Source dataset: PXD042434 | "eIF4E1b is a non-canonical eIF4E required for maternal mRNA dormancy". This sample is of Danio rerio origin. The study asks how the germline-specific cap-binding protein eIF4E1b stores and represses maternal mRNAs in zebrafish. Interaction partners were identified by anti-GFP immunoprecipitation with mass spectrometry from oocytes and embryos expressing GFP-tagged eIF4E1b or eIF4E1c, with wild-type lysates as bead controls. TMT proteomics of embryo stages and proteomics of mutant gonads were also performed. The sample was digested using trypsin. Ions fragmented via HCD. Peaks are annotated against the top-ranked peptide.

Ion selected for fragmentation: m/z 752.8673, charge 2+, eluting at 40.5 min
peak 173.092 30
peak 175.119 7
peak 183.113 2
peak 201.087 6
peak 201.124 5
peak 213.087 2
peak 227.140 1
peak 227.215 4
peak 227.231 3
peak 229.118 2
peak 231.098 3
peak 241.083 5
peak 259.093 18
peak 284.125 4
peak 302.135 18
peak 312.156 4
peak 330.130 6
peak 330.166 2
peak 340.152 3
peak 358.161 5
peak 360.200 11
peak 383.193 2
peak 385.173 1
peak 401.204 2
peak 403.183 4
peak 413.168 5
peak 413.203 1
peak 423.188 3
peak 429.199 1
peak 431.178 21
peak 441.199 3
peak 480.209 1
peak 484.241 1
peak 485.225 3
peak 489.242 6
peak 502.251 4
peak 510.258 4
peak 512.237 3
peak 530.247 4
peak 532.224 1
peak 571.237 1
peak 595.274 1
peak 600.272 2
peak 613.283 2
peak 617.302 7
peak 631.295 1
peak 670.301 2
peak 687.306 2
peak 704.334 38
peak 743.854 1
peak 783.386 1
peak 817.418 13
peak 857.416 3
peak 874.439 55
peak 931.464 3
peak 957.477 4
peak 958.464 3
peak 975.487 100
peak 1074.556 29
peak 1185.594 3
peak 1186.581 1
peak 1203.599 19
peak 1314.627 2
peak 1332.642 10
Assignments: 175.119 = y1 | 360.200 = y3 | 489.242 = y4 | 617.302 = y5 | 704.334 = y6 | 817.418 = y7 | 874.439 = y8 | 975.487 = y9 | 1074.556 = y10 | 1203.599 = y11 | 1332.642 = y12 | 173.092 = b2 | 302.135 = b3 | 431.178 = b4 | 530.247 = b5 | 631.295 = b6 | 600.272 = y5-NH3 | 687.306 = y6-NH3 | 857.416 = y8-NH3 | 957.477 = y9-H2O | 958.464 = y9-NH3 | 1185.594 = y11-H2O | 1186.581 = y11-NH3 | 1314.627 = y12-H2O | 284.125 = b3-H2O | 413.168 = b4-H2O | 512.237 = b5-H2O | 613.283 = b6-H2O | 670.301 = b7-H2O | 783.386 = b8-H2O | 403.183 = a4 | 502.251 = a5 | 183.113 = VT-H2O internal | 201.087 = AE internal | 201.124 = VT internal | 229.118 = EV internal | 231.098 = EE-CO internal | 241.083 = EE-H2O internal | 259.093 = EE internal | 312.156 = EVT-H2O internal | 330.130 = AEE internal | 330.166 = EVT internal | 340.152 = EEV-H2O internal | 358.161 = EEV internal | 429.199 = AEEV internal
Proposed peptide: TAEEVTGLSQEGQR
Confidence: very strong
Close rivals: none close
Modifications: none; Monoisotopic mass: 1503.7165 Da; Precursor mass error: +2.3 ppm; Explained intensity: 93%; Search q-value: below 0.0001; Protein: Trifunctional enzyme subunit alpha, mitochondrial (hadhab, A3KMH5); Location: 112-125; Species: Danio rerio; Observed mass: 1503.720 Da; Residues whose order the peaks leave open: T1-A2, G12-Q13